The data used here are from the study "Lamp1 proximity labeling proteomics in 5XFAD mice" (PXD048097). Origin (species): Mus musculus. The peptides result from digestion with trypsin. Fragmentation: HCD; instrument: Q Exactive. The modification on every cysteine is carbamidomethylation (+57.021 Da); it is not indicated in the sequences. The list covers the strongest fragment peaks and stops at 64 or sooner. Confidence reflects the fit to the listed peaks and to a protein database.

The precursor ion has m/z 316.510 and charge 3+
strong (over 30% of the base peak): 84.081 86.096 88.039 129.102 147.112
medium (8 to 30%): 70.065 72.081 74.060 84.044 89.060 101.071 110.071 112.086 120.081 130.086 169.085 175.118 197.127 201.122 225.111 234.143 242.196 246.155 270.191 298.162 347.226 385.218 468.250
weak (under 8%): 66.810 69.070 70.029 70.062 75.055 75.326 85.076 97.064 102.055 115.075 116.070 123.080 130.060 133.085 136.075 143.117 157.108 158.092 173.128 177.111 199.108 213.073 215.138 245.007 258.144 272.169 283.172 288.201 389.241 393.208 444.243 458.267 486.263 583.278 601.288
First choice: RIDTDLSK
Match confidence: 0.99
PTMs: none | Calculated monoisotopic mass: 946.5084 Da | Backbone bonds with an ion: 6 of 7 | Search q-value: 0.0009 | From protein: Succinate dehydrogenase [ubiquinone] iron-sulfur subunit, mitochondrial (Sdhb, Q9CQA3) | Taxon: Mus musculus | Measured neutral mass: 946.508 Da | Order taken from the database: R1-I2
Fragment assignments:
- y1^2+, 74.060
- imm. K-NH3, 84.081
- imm. L/I, 86.096
- imm. D, 88.039
- imm. R-NH3, 112.086
- y1-H2O, 129.102
- y1-NH3, 130.086
- y1, 147.112
- y2, 234.143
- a2, 242.196
- b2, 270.191
- y3, 347.226
- b3, 385.218
- y4-H2O, 444.243
- a4, 458.267
- b4-H2O, 468.250
- b4, 486.263
- b5-H2O, 583.278
- b5, 601.288